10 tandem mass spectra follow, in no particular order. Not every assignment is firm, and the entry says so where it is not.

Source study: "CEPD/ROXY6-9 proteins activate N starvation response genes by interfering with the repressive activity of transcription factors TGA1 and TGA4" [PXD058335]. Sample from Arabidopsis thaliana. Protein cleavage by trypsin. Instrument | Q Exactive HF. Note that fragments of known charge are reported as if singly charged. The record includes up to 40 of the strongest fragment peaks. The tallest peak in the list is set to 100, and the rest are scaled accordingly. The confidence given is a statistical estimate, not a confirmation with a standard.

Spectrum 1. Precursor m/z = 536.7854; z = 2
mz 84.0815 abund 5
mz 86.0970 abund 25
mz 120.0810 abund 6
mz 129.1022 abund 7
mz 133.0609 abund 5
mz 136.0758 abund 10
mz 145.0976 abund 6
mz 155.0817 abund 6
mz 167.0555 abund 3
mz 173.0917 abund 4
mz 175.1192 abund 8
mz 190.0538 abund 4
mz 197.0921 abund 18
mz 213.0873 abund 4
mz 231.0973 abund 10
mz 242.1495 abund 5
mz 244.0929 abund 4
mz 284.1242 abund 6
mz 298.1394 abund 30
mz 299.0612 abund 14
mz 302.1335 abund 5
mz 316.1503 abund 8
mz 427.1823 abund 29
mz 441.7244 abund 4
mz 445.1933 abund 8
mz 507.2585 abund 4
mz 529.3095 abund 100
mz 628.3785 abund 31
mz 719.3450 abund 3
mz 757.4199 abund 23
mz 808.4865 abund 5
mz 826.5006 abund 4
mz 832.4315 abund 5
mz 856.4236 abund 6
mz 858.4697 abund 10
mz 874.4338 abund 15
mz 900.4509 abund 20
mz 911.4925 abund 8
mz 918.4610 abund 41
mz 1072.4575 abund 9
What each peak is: no assignments
Peptide call: not identified

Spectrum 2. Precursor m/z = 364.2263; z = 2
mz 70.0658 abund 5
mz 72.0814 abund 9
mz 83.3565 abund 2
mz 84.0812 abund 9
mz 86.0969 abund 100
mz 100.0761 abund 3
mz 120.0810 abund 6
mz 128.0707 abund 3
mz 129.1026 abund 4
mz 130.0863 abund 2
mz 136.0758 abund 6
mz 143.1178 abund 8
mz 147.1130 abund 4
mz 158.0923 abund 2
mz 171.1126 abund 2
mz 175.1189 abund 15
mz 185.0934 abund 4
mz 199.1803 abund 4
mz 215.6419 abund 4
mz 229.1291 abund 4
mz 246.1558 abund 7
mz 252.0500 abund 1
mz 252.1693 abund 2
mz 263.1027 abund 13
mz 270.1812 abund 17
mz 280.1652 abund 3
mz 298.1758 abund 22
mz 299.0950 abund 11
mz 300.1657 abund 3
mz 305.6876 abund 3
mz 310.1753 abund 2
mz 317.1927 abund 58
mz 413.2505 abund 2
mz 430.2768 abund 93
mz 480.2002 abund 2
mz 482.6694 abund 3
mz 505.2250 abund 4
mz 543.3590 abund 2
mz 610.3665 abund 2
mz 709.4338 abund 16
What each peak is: 175.1189 = y1 +R; 246.1558 = y2 +A; 317.1927 = y3 +A; 430.2768 = y4 +I; 215.6419 = y4++; 298.1758 = b3 +ISP; 158.0923 = y1-NH3; 229.1291 = y2-NH3; 300.1657 = y3-NH3; 413.2505 = y4-NH3; 280.1652 = b3-H2O; 270.1812 = a3; 185.0934 = SP internal; 70.0658 = imm(P); 86.0969 = imm(L/I)
Peptide call: ISPIAAR (confidence 60%)

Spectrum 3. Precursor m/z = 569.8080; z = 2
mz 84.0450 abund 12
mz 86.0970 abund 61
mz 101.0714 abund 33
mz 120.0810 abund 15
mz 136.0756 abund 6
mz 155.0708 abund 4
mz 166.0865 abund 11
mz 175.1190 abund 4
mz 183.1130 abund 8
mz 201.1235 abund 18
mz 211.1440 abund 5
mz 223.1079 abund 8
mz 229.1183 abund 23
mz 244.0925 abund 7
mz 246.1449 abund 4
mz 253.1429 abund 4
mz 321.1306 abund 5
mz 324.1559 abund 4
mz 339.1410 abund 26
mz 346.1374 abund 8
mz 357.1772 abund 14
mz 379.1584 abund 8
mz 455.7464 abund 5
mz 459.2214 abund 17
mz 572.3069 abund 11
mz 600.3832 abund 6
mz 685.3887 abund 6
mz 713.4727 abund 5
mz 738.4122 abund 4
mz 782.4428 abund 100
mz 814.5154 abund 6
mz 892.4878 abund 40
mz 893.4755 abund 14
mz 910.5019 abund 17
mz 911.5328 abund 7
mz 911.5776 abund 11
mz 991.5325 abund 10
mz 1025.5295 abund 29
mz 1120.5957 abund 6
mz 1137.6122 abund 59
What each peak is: no assignments
Peptide call: none found

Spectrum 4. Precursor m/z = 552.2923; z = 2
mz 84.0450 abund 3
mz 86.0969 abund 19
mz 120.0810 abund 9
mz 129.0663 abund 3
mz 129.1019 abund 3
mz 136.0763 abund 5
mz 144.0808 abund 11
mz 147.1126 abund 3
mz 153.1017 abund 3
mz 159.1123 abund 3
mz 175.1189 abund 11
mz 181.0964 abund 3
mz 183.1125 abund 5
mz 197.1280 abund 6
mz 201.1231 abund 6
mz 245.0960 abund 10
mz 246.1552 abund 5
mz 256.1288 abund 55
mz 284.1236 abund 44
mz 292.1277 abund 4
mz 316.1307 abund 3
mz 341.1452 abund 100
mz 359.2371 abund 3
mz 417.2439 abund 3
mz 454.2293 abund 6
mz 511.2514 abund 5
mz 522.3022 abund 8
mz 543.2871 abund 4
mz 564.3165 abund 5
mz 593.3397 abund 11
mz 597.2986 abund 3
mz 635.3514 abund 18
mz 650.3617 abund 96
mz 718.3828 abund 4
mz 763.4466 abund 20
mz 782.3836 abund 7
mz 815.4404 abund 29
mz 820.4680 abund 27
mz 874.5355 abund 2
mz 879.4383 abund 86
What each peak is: no assignments
Peptide call: none found

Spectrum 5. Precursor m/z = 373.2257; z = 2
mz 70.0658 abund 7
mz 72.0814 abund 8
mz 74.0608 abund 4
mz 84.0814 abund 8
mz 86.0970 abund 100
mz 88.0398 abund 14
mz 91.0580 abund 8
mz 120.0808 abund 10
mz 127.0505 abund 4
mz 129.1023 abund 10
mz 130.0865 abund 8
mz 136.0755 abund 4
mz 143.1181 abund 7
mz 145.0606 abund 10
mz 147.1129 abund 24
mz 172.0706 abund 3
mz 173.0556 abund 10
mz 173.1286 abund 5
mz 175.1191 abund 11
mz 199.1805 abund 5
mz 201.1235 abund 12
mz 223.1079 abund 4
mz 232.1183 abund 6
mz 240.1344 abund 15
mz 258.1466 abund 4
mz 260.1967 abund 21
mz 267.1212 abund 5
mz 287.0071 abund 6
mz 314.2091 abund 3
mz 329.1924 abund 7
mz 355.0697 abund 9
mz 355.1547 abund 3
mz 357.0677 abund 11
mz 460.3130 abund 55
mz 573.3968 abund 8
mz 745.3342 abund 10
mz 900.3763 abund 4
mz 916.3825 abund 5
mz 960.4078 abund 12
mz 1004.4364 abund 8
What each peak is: 147.1129 = y1 +K; 260.1967 = y2 +L; 460.3130 = y4 +SL; 573.3968 = y5 +I; 173.0556 = b2 +DG; 129.1023 = y1-H2O; 130.0865 = y1-NH3; 88.0398 = a1; 145.0606 = a2; 258.1466 = a3; 173.1286 = IS-CO internal; 201.1235 = IS internal; 314.2091 = ISL internal; 84.0814 = imm(K-NH3); 86.0970 = imm(L/I)
Peptide call: DGISLLK (confidence 35%); DGLSLLK (confidence 35%)
Leucine and isoleucine cannot be told apart here.

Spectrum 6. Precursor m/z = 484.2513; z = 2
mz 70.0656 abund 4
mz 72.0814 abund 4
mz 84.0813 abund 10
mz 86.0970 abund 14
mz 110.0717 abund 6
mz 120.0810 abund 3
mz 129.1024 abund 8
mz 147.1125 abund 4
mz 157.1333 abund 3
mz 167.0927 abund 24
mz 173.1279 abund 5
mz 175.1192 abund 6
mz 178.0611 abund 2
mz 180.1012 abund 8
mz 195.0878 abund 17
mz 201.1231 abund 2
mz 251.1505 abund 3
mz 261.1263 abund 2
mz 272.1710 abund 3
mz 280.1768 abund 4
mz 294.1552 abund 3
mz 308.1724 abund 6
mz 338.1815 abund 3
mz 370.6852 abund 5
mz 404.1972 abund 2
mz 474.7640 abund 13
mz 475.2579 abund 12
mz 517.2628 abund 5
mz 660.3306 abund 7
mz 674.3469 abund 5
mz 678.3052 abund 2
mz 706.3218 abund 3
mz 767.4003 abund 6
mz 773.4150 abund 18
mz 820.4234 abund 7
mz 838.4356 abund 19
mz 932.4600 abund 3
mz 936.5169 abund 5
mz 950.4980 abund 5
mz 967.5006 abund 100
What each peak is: 175.1192 = y1 +R; 674.3469 = y6; 773.4150 = y7 +V; 195.0878 = b2 +GH; 294.1552 = b3 +V; 167.0927 = a2; 967.5006 = p; 72.0814 = imm(V); 86.0970 = imm(L/I); 110.0717 = imm(H)
Peptide call: GHVEEALGR (confidence 40%)

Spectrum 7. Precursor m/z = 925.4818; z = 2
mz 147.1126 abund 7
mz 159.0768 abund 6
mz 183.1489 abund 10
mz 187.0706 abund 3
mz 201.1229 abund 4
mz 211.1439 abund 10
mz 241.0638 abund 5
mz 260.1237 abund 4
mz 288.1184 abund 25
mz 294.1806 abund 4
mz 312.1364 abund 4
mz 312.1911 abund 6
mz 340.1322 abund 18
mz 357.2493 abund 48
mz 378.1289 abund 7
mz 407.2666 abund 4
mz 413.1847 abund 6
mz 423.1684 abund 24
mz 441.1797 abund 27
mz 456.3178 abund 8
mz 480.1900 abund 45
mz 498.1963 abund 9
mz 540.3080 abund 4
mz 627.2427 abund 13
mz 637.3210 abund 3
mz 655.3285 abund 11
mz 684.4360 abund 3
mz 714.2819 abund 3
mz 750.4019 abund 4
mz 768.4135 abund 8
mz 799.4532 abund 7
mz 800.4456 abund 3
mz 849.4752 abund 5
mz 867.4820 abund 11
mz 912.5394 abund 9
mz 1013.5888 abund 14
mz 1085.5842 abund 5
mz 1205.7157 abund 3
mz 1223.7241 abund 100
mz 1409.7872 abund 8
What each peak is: no assignments
Peptide call: unidentified

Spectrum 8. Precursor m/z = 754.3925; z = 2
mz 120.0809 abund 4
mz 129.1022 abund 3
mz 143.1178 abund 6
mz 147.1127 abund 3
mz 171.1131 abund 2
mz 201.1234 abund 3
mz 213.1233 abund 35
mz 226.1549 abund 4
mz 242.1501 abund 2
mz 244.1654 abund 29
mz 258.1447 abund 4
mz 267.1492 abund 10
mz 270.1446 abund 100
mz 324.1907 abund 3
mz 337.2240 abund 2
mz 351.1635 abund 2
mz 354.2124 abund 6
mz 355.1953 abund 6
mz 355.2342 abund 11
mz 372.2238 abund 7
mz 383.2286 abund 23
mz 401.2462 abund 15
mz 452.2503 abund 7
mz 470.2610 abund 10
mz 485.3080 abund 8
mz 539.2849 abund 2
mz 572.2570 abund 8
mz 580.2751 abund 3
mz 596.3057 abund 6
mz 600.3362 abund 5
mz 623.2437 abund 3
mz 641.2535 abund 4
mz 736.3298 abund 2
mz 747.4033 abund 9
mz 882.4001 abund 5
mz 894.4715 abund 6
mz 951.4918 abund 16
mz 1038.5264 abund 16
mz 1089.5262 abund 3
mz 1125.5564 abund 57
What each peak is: no assignments
Peptide call: no reliable match

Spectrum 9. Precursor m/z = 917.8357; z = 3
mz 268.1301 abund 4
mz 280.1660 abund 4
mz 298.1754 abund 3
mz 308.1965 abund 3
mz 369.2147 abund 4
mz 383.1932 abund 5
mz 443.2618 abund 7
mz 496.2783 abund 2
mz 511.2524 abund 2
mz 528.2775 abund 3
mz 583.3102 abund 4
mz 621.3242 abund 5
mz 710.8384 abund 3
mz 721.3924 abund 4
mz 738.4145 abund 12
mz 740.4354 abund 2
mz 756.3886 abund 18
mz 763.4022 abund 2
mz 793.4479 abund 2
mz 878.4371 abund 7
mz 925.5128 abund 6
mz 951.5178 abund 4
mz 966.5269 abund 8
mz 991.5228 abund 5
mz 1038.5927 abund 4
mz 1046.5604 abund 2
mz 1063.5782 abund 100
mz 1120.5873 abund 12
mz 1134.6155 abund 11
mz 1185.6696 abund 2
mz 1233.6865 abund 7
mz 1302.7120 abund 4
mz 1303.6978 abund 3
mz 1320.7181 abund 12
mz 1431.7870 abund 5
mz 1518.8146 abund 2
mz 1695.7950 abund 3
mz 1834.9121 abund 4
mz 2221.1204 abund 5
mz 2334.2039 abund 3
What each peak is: no assignments
Peptide call: not identified

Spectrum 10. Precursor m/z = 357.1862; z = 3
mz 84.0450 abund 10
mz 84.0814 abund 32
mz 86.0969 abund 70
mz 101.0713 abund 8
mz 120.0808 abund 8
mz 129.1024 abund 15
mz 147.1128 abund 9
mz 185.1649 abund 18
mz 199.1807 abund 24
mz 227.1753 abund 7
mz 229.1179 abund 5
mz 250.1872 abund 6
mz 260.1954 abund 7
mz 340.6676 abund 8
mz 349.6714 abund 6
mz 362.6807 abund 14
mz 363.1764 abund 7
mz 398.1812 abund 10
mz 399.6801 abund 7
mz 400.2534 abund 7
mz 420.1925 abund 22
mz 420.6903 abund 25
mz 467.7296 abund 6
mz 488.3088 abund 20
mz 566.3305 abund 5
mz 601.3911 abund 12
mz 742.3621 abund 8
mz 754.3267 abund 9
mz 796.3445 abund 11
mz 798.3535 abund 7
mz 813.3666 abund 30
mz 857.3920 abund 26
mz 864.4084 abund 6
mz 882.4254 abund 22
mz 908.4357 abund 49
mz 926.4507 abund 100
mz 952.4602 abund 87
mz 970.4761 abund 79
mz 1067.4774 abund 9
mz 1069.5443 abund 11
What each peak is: no assignments
Peptide call: no reliable match